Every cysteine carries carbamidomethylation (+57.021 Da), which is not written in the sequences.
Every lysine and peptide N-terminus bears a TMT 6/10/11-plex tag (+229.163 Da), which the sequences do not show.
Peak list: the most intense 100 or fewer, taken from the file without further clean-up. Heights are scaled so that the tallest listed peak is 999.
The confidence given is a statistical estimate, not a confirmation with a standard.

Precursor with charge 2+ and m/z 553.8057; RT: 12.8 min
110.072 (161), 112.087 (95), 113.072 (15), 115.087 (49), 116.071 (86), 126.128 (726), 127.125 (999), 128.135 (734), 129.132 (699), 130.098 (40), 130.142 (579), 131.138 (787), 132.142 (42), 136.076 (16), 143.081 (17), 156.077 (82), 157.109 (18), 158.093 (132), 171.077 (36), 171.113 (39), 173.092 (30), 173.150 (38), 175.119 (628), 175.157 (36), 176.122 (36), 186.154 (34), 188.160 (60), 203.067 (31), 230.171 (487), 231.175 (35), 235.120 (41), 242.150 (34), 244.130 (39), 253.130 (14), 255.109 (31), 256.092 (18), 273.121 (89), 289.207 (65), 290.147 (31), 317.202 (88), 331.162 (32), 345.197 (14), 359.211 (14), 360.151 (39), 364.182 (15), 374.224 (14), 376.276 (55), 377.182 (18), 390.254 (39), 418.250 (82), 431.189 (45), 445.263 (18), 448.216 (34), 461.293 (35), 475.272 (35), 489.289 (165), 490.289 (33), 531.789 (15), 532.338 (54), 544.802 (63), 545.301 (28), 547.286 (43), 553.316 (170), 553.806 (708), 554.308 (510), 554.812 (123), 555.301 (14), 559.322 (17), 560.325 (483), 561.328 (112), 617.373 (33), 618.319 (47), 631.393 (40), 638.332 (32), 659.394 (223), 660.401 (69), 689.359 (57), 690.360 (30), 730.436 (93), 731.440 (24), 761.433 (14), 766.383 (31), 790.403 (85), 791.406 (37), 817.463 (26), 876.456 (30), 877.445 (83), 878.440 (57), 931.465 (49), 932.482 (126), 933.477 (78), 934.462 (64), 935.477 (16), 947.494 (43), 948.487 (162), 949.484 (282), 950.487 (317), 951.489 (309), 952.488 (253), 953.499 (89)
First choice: STAAVASDR
Confidence in the match: 99%
PTMs: only the fixed ones; Bond coverage: 8 of 8; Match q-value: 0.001; Organism: Homo sapiens; Termini: one end was not made by the enzyme; Order taken from the database: none
What each peak is:
| m/z | ion |
|---|---|
| 112.087 | immonium R-NH3 |
| 115.087 | internal-AA-CO |
| 126.128 | tag reporter |
| 127.125 | tag reporter |
| 128.135 | tag reporter |
| 129.132 | tag reporter |
| 130.142 | tag reporter |
| 131.138 | tag reporter |
| 132.142 | tag reporter 13C |
| 143.081 | internal-AA |
| 157.109 | y1-H2O |
| 158.093 | y1-NH3 |
| 171.113 | internal-AV |
| 173.092 | internal-TA |
| 175.119 | y1 |
| 176.122 | y1 13C |
| 203.067 | internal-SD |
| 230.171 | cleaved tag |
| 231.175 | cleaved tag 13C |
| 242.150 | internal-AAV |
| 244.130 | internal-TAA |
| 273.121 | y2-NH3 |
| 289.207 | a1 |
| 290.147 | y2 |
| 317.202 | b1 |
| 360.151 | y3-NH3 |
| 377.182 | y3 |
| 390.254 | a2 |
| 418.250 | b2 |
| 431.189 | y4-NH3 |
| 448.216 | y4 |
| 461.293 | a3 |
| 489.289 | b3 |
| 490.289 | b3 13C |
| 544.802 | parent-H2O++ |
| 545.301 | parent-H2O++ 13C |
| 547.286 | y5 |
| 553.806 | parent++ |
| 554.308 | parent++ 13C |
| 554.812 | parent++ 13C2 |
| 560.325 | b4 |
| 561.328 | b4 13C |
| 618.319 | y6 |
| 659.394 | b5 |
| 660.401 | b5 13C |
| 689.359 | y7 |
| 690.360 | y7 13C |
| 730.436 | b6 |
| 731.440 | b6 13C |
| 790.403 | y8 |
| 791.406 | y8 13C |
| 817.463 | b7 |
| 932.482 | b8 |
| 933.477 | b8 13C |

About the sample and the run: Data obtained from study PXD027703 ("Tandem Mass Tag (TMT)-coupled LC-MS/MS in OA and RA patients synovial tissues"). Material from Homo sapiens was analysed. Sample conditions: run type: fraction series; material: synovial tissue; mixed groups: rheumatoid arthritis pools and osteoarthritis pools; extract: high pH reversed-phase peptide fraction. enzyme=trypsin. Fragmentation was carried out by HCD, with Q Exactive as the instrument.